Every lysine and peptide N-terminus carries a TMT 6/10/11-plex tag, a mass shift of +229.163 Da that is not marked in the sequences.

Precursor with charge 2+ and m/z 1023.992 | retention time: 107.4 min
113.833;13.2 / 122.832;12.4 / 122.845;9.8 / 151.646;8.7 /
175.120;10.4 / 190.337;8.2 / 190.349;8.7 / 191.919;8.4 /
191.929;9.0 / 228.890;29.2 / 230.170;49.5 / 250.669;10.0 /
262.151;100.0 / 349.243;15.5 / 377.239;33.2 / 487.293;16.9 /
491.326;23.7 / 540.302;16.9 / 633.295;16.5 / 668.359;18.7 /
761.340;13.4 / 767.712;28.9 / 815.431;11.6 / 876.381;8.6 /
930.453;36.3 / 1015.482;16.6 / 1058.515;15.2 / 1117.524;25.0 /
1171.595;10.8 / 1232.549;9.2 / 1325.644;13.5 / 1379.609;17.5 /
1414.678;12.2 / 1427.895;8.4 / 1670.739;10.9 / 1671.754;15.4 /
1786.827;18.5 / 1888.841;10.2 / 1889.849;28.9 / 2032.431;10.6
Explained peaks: 175.120 y1 +R, 262.151 y2 +S, 633.295 y6, 876.381 y8 +NE, 1117.524 y10 +QI, 1232.549 y11 +D, 1379.609 y12 +F, 1670.739 y14 +YQ, 377.239 b1 +F, 540.302 b2 +Y, 668.359 b3 +Q, 815.431 b4 +F, 930.453 b5 +D, 1058.515 b6 +Q, 1171.595 b7 +I, 1414.678 b9 +NE, 349.243 a1, 1015.482 precursor-17(2+), 230.170 whole tag, 1671.754 y14+i
Putative IDs:
1. FYQFDQINEANADSR, 0.99
PTMs: only the fixed ones
Molecular formula: C87[13C]4H132N23[15N]O30
Share of listed intensity explained: 61%
Bond coverage: 10 of 14
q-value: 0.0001
Measured neutral mass: 2045.969 Da

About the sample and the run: Taxonomy: Lacticaseibacillus rhamnosus. Sample conditions: strain: BS-Pro-8 (KCTC 15876BP); material: bacterial vesicles (extracellular vesicles and cell-derived vesicles, pooled); method: TMT 6-plex, nano-LC C18, Orbitrap Exploris 480; tmt channels: extracellular vesicles and cell-derived vesicles. Cleavage enzyme: trypsin. Dissociation method: HCD.